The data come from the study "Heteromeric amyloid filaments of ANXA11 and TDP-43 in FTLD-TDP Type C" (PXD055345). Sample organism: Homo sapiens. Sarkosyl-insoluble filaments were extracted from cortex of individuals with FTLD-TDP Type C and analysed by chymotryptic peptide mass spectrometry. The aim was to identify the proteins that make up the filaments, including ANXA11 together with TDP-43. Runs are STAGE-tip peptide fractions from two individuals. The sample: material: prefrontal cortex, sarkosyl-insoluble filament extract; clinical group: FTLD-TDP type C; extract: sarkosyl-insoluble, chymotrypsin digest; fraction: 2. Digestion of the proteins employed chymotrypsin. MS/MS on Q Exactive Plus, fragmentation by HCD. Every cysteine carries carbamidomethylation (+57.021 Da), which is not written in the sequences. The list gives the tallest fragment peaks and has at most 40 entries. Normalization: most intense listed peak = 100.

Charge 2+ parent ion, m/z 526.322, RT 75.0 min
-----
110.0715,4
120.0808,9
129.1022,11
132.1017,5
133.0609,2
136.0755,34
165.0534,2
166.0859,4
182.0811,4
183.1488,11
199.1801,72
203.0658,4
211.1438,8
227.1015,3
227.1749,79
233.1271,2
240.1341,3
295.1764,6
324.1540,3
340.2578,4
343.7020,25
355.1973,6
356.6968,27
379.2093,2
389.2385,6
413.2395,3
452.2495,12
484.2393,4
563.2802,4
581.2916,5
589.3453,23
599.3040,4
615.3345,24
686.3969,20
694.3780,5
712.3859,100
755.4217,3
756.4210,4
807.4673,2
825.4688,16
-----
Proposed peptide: IILPPEKEL
Probability correct: 0.99
Runners-up: -
Elemental formula: C50H86N10O14; Calculated monoisotopic mass: 1050.6325 Da; Intensity explained: 70%; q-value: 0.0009; Neutral mass: 1050.629 Da; Specificity: one end was not made by the enzyme
Marked peaks: y6 712.3859 | b2 227.1749 | a2 199.1801 | y6 2+ 356.6968 | y5 615.3345 | y7 825.4688 | internal PPEK 452.2495 | internal LP-CO 183.1488 | internal LP 211.1438 | y3 389.2385 | internal PEK 355.1973 | internal PPEKE 581.2916 | y6-H2O 694.3780 | y1 132.1017 | internal PEKE 484.2393 | b3 340.2578 | internal PPE 324.1540 | internal PE 227.1015 | y7 2+ 413.2395